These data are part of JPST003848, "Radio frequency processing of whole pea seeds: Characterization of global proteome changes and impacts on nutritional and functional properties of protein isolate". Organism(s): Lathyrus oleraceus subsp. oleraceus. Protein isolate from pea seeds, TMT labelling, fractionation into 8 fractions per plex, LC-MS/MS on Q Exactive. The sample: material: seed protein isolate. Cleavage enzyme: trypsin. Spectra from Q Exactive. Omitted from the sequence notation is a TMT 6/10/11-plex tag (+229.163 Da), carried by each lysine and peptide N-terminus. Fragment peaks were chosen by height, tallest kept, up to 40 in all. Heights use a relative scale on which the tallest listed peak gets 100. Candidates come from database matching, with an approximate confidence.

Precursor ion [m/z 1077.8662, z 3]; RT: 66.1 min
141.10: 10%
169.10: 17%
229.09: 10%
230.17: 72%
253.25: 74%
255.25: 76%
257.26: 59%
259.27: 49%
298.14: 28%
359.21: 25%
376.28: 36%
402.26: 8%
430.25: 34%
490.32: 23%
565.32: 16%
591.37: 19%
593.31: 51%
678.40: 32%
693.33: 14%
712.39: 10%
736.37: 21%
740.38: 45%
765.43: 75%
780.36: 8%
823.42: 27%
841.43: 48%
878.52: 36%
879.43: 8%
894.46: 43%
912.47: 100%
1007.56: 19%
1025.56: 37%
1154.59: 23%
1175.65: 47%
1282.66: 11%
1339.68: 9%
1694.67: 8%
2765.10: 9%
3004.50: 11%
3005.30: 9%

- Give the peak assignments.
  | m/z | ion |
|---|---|
| 376.28 | y1 |
| 490.32 | y2 |
| 591.37 | y3 |
| 678.40 | y4 |
| 765.43 | y5 |
| 878.52 | y6 |
| 1007.56 | y7 |
| 1175.65 | y9 |
| 359.21 | b1 |
| 430.25 | b2 |
| 593.31 | b3 |
| 740.38 | b4 |
| 841.43 | b5 |
| 912.47 | b6 |
| 1025.56 | b7 |
| 1154.59 | b8 |
| 1282.66 | b10 |
| 1339.68 | b11 |
| 823.42 | b5-H2O |
| 894.46 | b6-H2O |
| 402.26 | a2 |
| 565.32 | a3 |
| 712.39 | a4 |
| 141.10 | internal PA-CO |
| 169.10 | internal PA |
| 229.09 | internal NN |
| 298.14 | internal PAE |
| 230.17 | intact tag |

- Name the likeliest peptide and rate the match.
  EAYFTAIEGAGIDNNGGM[Oxidation]PAEISSTNK, probability 0.99

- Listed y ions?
  y1, y2, y3, y4, y5, y6, y7 and y9.

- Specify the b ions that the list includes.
  b1, b2, b3, b4, b5, b6, b7, b8, b10 and b11.

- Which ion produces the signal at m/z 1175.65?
  m/z 1175.65 represents y9, namely the last 9 residues (PAEISSTNK), charge 1+.